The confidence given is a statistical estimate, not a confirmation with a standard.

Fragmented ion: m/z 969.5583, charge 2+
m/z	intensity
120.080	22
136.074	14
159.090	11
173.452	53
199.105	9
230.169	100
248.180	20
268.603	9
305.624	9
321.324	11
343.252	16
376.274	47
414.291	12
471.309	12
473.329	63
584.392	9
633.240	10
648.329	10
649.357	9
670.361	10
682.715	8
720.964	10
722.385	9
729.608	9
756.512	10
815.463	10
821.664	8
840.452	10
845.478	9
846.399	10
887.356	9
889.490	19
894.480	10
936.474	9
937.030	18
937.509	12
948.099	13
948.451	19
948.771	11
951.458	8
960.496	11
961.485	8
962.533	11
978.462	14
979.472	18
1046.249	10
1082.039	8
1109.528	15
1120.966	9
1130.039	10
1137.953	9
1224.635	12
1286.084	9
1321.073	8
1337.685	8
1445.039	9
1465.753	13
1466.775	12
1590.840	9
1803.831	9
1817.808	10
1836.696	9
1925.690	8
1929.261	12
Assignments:
y1 +K(+229.16)	376.274
y2 +P	473.329
b1 +(+229.16)-L	343.252
b2 +A	414.291
b3 +G	471.309
b4 +I	584.392
b7 +SSG	815.463
b8 +F	962.533
b10 +FD	1224.635
y10-NH3	1337.685
immonium F	120.080
tag ion	230.169
Leading candidate: (+229.16)-LAGISSGFFDLQPK(+229.16)
Conf.: near certain, 99%
Also possible: none
Modified residues: a TMT 6/10/11-plex tag on the N-terminus and a TMT 6/10/11-plex tag on K14
Precursor error: -0.4 ppm
Intensity explained: 35%
Protein: Phenylalanine ammonia-lyase 1 (PAL1, P35510)
Location: 249-262
Protein's organism: Arabidopsis thaliana
Stretches of unproven order: S5-G7, F9-D10, L11-Q12

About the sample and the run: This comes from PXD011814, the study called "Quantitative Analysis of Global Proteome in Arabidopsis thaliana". Taxonomy: Arabidopsis thaliana. Protease: trypsin. MS instrument: Q Exactive | fragmentation: HCD.